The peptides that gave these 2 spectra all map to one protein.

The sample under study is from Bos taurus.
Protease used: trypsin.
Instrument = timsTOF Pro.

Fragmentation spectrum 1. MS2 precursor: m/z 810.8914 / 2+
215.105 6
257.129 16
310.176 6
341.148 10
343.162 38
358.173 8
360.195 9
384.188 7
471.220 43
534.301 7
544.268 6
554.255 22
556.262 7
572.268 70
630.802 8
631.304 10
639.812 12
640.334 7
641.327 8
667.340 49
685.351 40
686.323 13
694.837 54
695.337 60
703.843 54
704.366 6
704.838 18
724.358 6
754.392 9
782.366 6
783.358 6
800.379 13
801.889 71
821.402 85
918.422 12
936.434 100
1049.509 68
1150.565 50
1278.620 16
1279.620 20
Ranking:
1. DVQQTLS(fo)PGDELYK 0.90
Peak labels:
ion	m/z
b_2	215.105
y_2	310.176
b_3	343.162
int. QQT	358.173
b_4	471.220
b_5-H2O	554.255
b_5	572.268
y_11-H2O++	630.802
y_11-NH3++	631.304
y_11++	639.812
b_6	685.351
y_12-H2O++	694.837
y_12-NH3++	695.337
y_12++	703.843
y_6	724.358
b_7-H2O	782.366
b_7-NH3	783.358
b_7	800.379
precursor-H2O++	801.889
y_7	821.402
y_8-H2O	918.422
y_8	936.434
y_9	1049.509
y_10	1150.565
y_11	1278.620
y_11 13C	1279.620

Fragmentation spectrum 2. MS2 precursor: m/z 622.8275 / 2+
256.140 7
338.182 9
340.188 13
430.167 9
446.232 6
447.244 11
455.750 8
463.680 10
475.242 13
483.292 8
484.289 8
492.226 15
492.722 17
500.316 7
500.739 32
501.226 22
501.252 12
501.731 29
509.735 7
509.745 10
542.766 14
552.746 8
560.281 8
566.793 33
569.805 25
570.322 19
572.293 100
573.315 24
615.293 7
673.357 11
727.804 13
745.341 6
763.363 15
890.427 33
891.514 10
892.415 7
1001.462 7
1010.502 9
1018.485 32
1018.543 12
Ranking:
1. IIQQW(kyn)PHYR 0.90
Peak labels:
ion	m/z
y_2	338.182
y_3	475.242
b_4	483.292
y_7++	509.745
int. IQQW(kyn)	560.281
y_4	572.293
y_5-NH3	745.341
y_6	890.427
y_7-NH3	1001.462
y_7	1018.485

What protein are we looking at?
Peptidoglycan recognition protein 1 (PGLYRP1, Q8SPP7).

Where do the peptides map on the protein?
DVQQTLSPGDELYK (166-179), IIQQWPHYR (180-188).

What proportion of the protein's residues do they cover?
12% of the protein: 23 of 190 residues.